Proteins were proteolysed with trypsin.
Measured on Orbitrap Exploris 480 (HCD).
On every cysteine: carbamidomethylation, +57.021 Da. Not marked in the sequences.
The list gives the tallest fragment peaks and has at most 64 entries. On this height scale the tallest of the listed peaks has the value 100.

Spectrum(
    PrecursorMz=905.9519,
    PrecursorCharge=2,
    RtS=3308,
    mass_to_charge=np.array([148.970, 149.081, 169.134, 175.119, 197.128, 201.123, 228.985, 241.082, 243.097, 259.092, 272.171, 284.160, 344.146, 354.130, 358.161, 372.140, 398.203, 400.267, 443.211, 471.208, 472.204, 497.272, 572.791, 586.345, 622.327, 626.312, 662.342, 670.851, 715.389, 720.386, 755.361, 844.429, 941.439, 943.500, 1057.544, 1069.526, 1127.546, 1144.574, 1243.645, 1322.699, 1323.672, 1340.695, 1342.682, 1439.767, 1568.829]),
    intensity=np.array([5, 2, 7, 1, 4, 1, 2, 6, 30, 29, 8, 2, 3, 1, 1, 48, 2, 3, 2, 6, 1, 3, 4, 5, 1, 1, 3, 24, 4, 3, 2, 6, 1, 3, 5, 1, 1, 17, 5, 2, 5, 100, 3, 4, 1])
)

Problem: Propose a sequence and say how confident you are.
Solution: (ac)-AEEVPVSNVEEWKPR, probability 99%

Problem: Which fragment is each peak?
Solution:
int VP-CO: 169.134
y1: 175.119
int VP: 197.128
int EE-H2O: 241.082
b2: 243.097
int EE: 259.092
y2: 272.171
int PVS: 284.160
a3: 344.146
b3-H2O: 354.130
int EEV: 358.161
b3: 372.140
int PVSN: 398.203
y3: 400.267
a4: 443.211
b4: 471.208
int NVEE: 472.204
int PVSNV: 497.272
y9(2+): 572.791
y4: 586.345
y10(2+): 622.327
int PVSNVE: 626.312
y11-NH3(2+): 662.342
y11(2+): 670.851
y5: 715.389
y12(2+): 720.386
y6: 844.429
y7: 943.500
y8: 1057.544
y9-NH3: 1127.546
y9: 1144.574
y10: 1243.645
y11-NH3: 1323.672
y11: 1340.695
y12: 1439.767

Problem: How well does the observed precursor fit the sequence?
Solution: The m/z should be 905.9521 in theory, so the error is -0.3 ppm.

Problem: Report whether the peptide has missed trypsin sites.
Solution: None present.